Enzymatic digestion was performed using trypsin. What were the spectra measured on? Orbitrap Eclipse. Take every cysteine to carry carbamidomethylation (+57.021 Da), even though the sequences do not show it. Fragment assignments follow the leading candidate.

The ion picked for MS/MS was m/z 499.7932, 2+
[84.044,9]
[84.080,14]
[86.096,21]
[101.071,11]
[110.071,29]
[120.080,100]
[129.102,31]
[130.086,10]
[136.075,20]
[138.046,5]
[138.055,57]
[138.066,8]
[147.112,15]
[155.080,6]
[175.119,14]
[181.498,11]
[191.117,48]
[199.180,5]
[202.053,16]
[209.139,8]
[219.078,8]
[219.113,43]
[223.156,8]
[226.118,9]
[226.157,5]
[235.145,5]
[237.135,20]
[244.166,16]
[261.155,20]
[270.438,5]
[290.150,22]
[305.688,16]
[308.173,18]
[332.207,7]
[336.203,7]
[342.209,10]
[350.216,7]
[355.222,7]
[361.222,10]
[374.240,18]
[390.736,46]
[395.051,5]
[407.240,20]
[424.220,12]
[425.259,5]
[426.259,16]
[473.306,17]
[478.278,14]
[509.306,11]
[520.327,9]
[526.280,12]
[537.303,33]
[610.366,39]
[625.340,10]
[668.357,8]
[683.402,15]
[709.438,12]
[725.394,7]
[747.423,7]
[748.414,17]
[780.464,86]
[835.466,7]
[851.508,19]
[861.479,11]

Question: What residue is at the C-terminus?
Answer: Lysine (K)

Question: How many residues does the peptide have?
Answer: Residue count: 9.

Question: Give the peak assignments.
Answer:
m/z 147.112: y1+ +K
m/z 261.155: y2+ +N
m/z 374.240: y3+ +I
m/z 473.306: y4+ +V
m/z 610.366: y5+ +H
m/z 305.688: y5++
m/z 709.438: y6+ +V
m/z 355.222: y6++
m/z 780.464: y7+ +A
m/z 390.736: y7++
m/z 851.508: y8+ +A
m/z 426.259: y8++
m/z 219.113: b2+ +FA
m/z 290.150: b3+ +A
m/z 526.280: b5+ +VH
m/z 625.340: b6+ +V
m/z 129.102: y1-H2O+
m/z 130.086: y1-NH3+
m/z 191.117: a2+
m/z 209.139: internal VH-CO
m/z 237.135: internal VH
m/z 308.173: internal AVH
m/z 336.203: internal VHV
m/z 350.216: internal HVI
m/z 407.240: internal AVHV
m/z 84.080: imm K-NH3
m/z 86.096: imm L/I
m/z 110.071: imm H
m/z 120.080: imm F

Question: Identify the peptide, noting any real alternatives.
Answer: FAAVHVINK
Posterior probability: 99%

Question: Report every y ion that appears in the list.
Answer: y1, y2, y3, y4, y5, y6, y7 and y8.

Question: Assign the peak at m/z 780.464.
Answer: m/z: 780.464 | Ion: y7+ | Description: the last 7 residues (AVHVINK), charge 1+